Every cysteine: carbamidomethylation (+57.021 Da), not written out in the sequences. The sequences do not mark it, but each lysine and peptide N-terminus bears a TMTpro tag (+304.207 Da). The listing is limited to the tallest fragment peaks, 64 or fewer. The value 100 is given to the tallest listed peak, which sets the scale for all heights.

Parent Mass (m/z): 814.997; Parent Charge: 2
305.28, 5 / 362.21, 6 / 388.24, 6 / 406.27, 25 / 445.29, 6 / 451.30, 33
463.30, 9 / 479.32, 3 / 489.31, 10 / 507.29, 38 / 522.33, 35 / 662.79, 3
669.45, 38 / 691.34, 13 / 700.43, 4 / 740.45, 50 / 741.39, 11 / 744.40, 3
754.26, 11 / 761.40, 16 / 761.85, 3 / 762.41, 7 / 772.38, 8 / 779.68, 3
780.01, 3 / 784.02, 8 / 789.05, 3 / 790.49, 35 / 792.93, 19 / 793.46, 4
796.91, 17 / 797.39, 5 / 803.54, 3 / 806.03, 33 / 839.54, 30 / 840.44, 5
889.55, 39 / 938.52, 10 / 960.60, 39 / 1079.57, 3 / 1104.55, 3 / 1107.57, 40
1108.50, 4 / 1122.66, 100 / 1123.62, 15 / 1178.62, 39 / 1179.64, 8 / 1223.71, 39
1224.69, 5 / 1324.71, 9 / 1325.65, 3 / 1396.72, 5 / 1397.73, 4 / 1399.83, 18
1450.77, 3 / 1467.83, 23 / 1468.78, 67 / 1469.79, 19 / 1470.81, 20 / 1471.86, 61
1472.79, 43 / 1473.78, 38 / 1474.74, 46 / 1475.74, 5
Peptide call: TTPSVVAFAK, probability 99%
Modified residues: only the fixed ones; Calculated mass: 1627.9794 Da; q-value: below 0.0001; Taxon: Streptomyces formicae; Measured neutral mass: 1627.979 Da; Order not fixed by the main ion series: P3-S4
Matched peaks:
mz,ion
406.27,b1
451.30,y1
479.32,a2
489.31,b2-H2O
507.29,b2
522.33,y2
669.45,y3
691.34,b4
740.45,y4
741.39,y4 13C
772.38,b5-H2O
790.49,b5
806.03,p-H2O²⁺
839.54,y5
840.44,y5 13C
889.55,b6
938.52,y6
960.60,b7
1079.57,a8
1107.57,b8
1108.50,b8 13C
1122.66,y8
1123.62,y8 13C
1178.62,b9
1179.64,b9 13C
1223.71,y9
1224.69,y9 13C

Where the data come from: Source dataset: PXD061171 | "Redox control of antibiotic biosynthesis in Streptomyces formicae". The biological material was derived from Streptomyces formicae. The sample: material: whole-cell biomass; medium: SFM agar; time: 5 days growth. The digestion used trypsin. The peptide ions were fragmented by CID; the mass spectrometer was Orbitrap Eclipse. Fragment m/z values are accurate only to about 0.5.